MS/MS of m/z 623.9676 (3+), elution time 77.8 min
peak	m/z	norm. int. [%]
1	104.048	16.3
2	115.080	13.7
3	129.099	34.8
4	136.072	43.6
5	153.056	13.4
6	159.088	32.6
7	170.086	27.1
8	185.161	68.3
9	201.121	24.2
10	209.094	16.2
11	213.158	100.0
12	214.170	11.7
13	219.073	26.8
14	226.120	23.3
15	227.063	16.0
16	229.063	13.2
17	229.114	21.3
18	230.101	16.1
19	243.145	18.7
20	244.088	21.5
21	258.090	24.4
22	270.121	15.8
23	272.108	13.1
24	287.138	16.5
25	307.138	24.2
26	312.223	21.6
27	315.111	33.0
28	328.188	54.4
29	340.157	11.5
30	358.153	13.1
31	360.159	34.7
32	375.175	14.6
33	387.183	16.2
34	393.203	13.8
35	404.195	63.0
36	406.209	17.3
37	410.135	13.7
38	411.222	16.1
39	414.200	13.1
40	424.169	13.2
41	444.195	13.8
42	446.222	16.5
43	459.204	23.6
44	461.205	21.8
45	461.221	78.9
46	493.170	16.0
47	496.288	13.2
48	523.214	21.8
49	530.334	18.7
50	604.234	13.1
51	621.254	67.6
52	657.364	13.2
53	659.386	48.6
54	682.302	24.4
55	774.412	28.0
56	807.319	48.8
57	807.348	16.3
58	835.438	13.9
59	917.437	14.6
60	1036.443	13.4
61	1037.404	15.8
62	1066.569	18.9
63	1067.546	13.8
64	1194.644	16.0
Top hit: LVVLDMYTQWC(cam)GPC(cam)K - tentative or IVVLDMYTQWC(cam)GPC(cam)K - tentative
The sequence fits with Ile and with Leu.
Fragment ions (top candidate):
136.072 → imm Y
159.088 → imm W
185.161 → a2
213.158 → b2
307.138 → y2
312.223 → b3
315.111 → internal C(cam)GP
360.159 → internal LDM
404.195 → y3
410.135 → internal DMY
444.195 → y4-NH3
461.221 → y4
523.214 → internal LDMY
604.234 → y5-NH3
621.254 → y5
807.319 → y6
1036.443 → y8

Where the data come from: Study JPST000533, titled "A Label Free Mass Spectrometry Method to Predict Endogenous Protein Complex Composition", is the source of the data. The material is from Arabidopsis thaliana. Protein correlation profiling of native soluble leaf extracts from Arabidopsis to predict the composition of endogenous protein complexes. RuBisCO-depleted cytosol-enriched extracts from two biological replicates were separated by size exclusion and ion exchange chromatography, and each fraction was analysed by label-free LC-MS/MS; elution profiles were clustered to predict complexes. The digest was prepared with trypsin.